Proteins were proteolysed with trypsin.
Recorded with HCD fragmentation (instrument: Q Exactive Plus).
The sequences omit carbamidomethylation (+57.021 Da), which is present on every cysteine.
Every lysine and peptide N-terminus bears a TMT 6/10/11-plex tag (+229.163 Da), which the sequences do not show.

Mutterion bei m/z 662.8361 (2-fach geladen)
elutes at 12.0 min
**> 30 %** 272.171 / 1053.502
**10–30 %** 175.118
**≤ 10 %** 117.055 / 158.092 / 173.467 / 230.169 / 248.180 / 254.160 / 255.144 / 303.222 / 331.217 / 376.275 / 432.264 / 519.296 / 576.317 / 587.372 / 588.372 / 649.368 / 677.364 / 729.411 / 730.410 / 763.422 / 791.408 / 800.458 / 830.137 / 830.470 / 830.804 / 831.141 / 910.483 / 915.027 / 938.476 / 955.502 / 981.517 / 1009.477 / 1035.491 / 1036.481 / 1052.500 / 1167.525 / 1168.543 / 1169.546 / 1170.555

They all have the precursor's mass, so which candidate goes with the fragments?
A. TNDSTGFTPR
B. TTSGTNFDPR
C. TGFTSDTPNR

The answer is TTSGTNFDPR, option B.

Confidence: 0.99
Annotation: 272.171: y2, 1053.502: b8, 175.118: y1, 230.169: whole tag, 255.144: y2-NH3, 791.408: b6, 1036.481: b8-NH3, 331.217: b1, 1035.491: b8-H2O, 432.264: b2, 938.476: b7, 519.296: b3, 677.364: b5, 576.317: b4, 910.483: a7, 254.160: y2-H2O, 649.368: a5, 303.222: a1, 158.092: y1-NH3